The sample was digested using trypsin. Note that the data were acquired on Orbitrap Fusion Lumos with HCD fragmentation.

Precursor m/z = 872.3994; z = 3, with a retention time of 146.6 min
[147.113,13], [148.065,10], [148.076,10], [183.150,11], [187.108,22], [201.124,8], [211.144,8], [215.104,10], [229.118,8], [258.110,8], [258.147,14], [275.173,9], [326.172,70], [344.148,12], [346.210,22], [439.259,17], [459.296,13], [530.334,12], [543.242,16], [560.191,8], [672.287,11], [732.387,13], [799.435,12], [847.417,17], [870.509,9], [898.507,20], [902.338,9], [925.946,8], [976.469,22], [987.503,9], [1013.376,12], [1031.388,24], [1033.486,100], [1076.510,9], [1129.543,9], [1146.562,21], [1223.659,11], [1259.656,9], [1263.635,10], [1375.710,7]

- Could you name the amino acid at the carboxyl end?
  K, that is, lysine.

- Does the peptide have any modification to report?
  No modification to report.

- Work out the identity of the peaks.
  y1 +K	147.113
y2 +Q	275.173
y3 +A	346.210
y4 +L	459.296
y5 +A	530.334
y7 +SD	732.387
y8 +D	847.417
y9 +E	976.469
y10 +G	1033.486
y11 +L	1146.562
y12 +L	1259.656
b2 +DV	215.104
b3 +E	344.148
b5 +QA	543.242
b6 +E	672.287
b8 +DD	902.338
b9 +E	1031.388
y2-NH3	258.147
y11-NH3	1129.543
b9-H2O	1013.376
a2	187.108
internal-PL-CO	183.150
internal-VE-CO	201.124
internal-PL	211.144
internal-VE	229.118
internal-EQ	258.110
internal-PLD	326.172
internal-PLDL	439.259

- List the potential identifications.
  1. DVEQAEDDEPLDLLGEDSDALAQK [99%]

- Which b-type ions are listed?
  b2, b3, b5, b6, b8 and b9.

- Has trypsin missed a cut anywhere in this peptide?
  None.